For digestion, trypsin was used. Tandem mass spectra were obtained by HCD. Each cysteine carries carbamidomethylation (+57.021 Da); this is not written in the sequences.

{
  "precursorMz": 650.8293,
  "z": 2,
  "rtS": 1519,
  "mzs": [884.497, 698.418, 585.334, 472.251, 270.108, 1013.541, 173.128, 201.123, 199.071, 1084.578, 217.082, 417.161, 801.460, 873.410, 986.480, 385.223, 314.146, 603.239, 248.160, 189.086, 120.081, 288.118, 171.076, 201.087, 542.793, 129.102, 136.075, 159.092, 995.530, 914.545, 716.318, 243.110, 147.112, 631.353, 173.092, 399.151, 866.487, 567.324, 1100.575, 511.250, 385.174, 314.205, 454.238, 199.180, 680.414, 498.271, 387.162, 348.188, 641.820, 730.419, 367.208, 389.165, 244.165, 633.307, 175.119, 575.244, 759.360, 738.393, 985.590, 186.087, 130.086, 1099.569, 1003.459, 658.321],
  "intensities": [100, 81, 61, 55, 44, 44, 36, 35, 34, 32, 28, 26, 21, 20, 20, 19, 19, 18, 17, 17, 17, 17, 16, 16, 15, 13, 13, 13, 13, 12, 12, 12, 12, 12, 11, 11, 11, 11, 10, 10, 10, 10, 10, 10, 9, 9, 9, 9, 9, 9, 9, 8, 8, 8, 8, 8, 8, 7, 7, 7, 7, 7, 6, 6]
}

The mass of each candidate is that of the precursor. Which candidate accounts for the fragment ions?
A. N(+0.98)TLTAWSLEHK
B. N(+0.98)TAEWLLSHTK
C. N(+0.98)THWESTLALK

Result: B, N(+0.98)TAEWLLSHTK.

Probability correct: 99%
Ions assigned:
147.11	y1
248.16	y2
385.22	y3
472.25	y4
585.33	y5
698.42	y6
884.50	y7
1013.54	y8
1084.58	y9
542.79	y9++
217.08	b2
288.12	b3
417.16	b4
603.24	b5
716.32	b6
129.10	y1-H2O
130.09	y1-NH3
367.21	y3-H2O
454.24	y4-H2O
567.32	y5-H2O
680.41	y6-H2O
866.49	y7-H2O
995.53	y8-H2O
498.27	y8-H2O++
199.07	b2-H2O
270.11	b3-H2O
399.15	b4-H2O
189.09	a2
389.17	a4
575.24	a5
641.82	p-H2O++
173.09	int TA
173.13	int LS-CO
201.09	int AE
201.12	int LS
314.21	int LLS
159.09	immonium W